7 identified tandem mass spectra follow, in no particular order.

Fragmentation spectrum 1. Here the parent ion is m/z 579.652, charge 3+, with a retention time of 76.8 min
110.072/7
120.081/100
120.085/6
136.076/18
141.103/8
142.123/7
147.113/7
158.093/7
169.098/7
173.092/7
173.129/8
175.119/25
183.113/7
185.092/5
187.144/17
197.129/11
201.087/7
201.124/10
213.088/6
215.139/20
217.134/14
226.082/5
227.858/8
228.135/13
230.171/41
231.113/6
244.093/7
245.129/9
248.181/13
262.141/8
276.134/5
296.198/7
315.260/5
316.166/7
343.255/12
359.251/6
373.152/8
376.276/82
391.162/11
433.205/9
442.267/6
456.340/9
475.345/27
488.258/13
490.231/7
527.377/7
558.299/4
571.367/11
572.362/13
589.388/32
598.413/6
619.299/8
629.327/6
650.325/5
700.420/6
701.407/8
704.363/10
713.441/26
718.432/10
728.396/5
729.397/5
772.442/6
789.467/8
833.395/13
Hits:
* [TMT6plex]-LIAADISSSFAEQR	near certain
Elemental formula: C73[13C]4H126N19[15N]O25 | Calculated mass: 1735.9308 Da | Source protein: LD37516p (Dmel\CG11771, Q9VC06) | Order taken from the database: I6-S9, F10-Q13
Ions assigned:
175.119	y1
650.325	y5
343.255	b1
456.340	b2
527.377	b3
598.413	b4
713.441	b5
158.093	y1-NH3
315.260	a1
120.081	immonium F
230.171	whole tag

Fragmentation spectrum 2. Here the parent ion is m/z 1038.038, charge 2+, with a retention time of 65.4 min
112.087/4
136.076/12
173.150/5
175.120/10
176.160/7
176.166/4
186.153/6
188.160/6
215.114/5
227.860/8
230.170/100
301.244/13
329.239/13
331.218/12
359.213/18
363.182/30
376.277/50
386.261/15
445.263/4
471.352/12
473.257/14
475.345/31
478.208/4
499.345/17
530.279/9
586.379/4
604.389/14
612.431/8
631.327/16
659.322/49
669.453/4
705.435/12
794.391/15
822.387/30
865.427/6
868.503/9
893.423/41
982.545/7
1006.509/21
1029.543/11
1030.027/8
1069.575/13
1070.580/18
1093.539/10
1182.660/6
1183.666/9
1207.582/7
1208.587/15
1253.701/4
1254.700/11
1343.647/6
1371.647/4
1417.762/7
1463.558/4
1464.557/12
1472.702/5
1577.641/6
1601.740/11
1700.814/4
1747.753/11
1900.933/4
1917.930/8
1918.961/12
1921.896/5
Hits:
* [TMT6plex]-ENGEYALSNYTEVK[TMT6plex]	near certain
Elemental formula: C86[13C]8H145N19[15N]2O31 | Calculated mass: 2074.0624 Da | Order taken from the database: none
Ions assigned:
376.277	y1
475.345	y2
604.389	y3
705.435	y4
868.503	y5
982.545	y6
1069.575	y7
1182.660	y8
1253.701	y9
359.213	b1
473.257	b2
530.279	b3
659.322	b4
822.387	b5
893.423	b6
1006.509	b7
1093.539	b8
1207.582	b9
586.379	y3-H2O
331.218	a1
445.263	a2
631.327	a4
794.391	a5
865.427	a6
136.076	immonium Y
230.170	whole tag

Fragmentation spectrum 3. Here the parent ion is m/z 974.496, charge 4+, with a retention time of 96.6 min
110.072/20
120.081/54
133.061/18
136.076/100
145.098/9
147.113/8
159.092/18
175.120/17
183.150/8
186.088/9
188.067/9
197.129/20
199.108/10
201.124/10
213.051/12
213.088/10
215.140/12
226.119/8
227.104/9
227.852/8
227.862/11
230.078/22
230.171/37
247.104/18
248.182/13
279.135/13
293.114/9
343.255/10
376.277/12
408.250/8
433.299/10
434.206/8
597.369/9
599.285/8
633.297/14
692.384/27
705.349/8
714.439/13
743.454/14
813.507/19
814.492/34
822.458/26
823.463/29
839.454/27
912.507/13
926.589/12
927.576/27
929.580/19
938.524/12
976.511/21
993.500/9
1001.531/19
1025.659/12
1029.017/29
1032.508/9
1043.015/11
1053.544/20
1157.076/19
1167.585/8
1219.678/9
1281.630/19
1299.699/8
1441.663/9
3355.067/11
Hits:
* [TMT6plex]-LIGTEAIYEISPPEEDYFNTTAELFPEYGK[TMT6plex]	very likely
Elemental formula: C175[13C]8H270N34[15N]2O57 | Calculated mass: 3893.9545 Da | Source protein: Complex I assembly factor Egm, mitochondrial (Egm, Q5U117) | Order taken from the database: I2-E5, Y8-E9, I10-F25, P26-Y28
Ions assigned:
376.277	y1
433.299	y2
822.458	y5
343.255	b1
743.454	b5
814.492	b6
927.576	b7
1219.678	b9
120.081	immonium F
136.076	immonium Y
230.171	whole tag

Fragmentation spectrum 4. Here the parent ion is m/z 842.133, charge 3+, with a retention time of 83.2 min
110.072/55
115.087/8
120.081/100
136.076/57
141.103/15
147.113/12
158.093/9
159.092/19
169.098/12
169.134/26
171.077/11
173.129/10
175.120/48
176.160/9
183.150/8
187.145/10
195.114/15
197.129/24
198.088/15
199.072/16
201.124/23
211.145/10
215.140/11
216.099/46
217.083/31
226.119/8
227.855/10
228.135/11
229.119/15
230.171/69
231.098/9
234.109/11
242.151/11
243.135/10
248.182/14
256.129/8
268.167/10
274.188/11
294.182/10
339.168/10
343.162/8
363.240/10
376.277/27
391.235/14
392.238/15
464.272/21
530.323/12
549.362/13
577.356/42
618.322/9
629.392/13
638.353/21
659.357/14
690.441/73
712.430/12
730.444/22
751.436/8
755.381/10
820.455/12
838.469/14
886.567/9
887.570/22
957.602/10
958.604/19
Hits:
* [TMT6plex]-FSIIPVAPPPVPASTATSNTIQS	very likely
Elemental formula: C112[13C]4H187N26[15N]O35 | Calculated mass: 2523.3787 Da | Order taken from the database: F1-S2, P5-V6, P8-I21, Q22-S23
Ions assigned:
234.109	y2
464.272	b2
577.356	b3
690.441	b4
886.567	b6
957.602	b7
216.099	y2-H2O
217.083	y2-NH3
549.362	a3
256.129	int. PAS
268.167	int. PVA
294.182	int. PPV
391.235	int. PPPV
120.081	immonium F
230.171	whole tag

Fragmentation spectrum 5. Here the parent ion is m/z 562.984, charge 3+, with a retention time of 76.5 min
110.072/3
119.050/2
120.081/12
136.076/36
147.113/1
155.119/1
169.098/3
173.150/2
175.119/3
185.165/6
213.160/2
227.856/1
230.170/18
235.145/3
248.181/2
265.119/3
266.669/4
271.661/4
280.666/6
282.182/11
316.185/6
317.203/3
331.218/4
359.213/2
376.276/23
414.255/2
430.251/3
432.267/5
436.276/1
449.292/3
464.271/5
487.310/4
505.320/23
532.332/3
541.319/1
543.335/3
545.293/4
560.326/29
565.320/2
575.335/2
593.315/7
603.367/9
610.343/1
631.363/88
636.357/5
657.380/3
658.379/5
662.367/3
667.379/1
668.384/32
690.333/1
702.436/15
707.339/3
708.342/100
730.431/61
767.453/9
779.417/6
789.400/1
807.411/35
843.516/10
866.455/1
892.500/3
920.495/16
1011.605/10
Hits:
* [TMT6plex]-SFEDVLVYEK[TMT6plex]	near certain
Elemental formula: C73[13C]8H125N13[15N]2O23 | Calculated mass: 1685.9282 Da | Source protein: [Pyruvate dehydrogenase (acetyl-transferring)] kinase, mitochondrial (Pdk, P91622) | Order taken from the database: none
Ions assigned:
376.276	y1
505.320	y2
668.384	y3
767.453	y4
317.203	b1
464.271	b2
593.315	b3
708.342	b4
807.411	b5
920.495	b6
487.310	y2-H2O
690.333	b4-H2O
789.400	b5-H2O
436.276	a2
565.320	a3
779.417	a5
892.500	a6
185.165	int. VL-CO
213.160	int. VL
120.081	immonium F
136.076	immonium Y
230.170	whole tag

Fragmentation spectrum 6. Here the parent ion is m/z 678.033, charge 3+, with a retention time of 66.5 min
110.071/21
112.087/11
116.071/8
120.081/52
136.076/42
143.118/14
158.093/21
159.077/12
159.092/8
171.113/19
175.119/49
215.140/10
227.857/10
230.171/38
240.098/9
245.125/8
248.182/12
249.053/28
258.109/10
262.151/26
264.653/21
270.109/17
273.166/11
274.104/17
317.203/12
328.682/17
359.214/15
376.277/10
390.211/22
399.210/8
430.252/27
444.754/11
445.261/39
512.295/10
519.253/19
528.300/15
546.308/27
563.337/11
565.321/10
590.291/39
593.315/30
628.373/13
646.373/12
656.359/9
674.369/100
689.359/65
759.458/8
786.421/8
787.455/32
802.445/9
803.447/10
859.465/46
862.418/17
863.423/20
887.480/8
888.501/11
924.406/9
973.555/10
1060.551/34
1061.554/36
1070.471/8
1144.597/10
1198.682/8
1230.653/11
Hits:
* [TMT6plex]-SQTQLTGDLGIVAEQSR	near certain
Elemental formula: C82[13C]4H147N24[15N]O31 | Calculated mass: 2031.0799 Da | Source protein: DNA ligase 1 (DNAlig1, Q9W1H4) | Order taken from the database: G7-D8
Ions assigned:
175.119	y1
262.151	y2
390.211	y3
519.253	y4
590.291	y5
689.359	y6
802.445	y7
859.465	y8
1144.597	y11
317.203	b1
445.261	b2
546.308	b3
674.369	b4
787.455	b5
888.501	b6
1060.551	b8
1230.653	b10
158.093	y1-NH3
245.125	y2-NH3
528.300	b3-H2O
656.359	b4-H2O
646.373	a4
759.458	a5
143.118	int. LG-CO
159.077	int. TG
171.113	int. LG
215.140	int. LT
240.098	int. EQ-H2O
258.109	int. EQ
274.104	int. TGD
112.087	immonium R-NH3
230.171	whole tag
1061.554	b8 13C

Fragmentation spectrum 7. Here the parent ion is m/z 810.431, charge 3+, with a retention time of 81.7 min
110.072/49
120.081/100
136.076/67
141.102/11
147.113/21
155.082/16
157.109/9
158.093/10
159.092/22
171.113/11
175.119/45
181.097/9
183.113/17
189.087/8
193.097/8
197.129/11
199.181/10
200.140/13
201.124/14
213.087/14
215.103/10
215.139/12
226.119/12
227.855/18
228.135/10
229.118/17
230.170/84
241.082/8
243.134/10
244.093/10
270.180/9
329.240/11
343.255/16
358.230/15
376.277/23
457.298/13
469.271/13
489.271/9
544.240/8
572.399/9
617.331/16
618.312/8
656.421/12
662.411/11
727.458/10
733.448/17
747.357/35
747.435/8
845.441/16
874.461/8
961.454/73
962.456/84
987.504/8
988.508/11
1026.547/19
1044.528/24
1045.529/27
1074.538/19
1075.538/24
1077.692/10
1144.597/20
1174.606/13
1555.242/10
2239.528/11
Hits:
* [TMT6plex]-C[Carbamidomethyl]VEEVDLVIVGGGPAGMSAAIR	very likely
Elemental formula: C101[13C]4H178N27[15N]O33S2 | Calculated mass: 2428.2657 Da | Source protein: Electron transfer flavoprotein-ubiquinone oxidoreductase (Etf-QO, Q7JWF1) | Order taken from the database: C1-V2, V5-D6, V8-V10, G12-I21
Ions assigned:
175.119	y1
987.504	y11
1044.528	y12
489.271	b2
618.312	b3
747.357	b4
961.454	b6
1074.538	b7
157.109	y1-H2O
158.093	y1-NH3
230.170	whole tag
962.456	b6 13C
1045.529	y12 13C
1075.538	b7 13C

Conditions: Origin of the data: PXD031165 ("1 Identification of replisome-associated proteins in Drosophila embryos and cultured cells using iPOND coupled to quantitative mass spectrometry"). Sample species: Drosophila melanogaster. EdU pulse (about 10 min) or thymidine chase (30 min), formaldehyde fixation, click biotinylation, streptavidin capture; trypsin digestion, TMT10plex labelling, MudPIT LC-MS/MS on Exploris 480 (embryos) or Q Exactive HF (S2 cells), Proteome Discoverer search results. Recorded for this sample: extract: iPOND streptavidin pull-down of EdU-labelled nascent chromatin; multiplexed conditions: EdU pulse and thymidine chase replicates. The peptides come from proteins digested with trypsin. Fragmentation | HCD.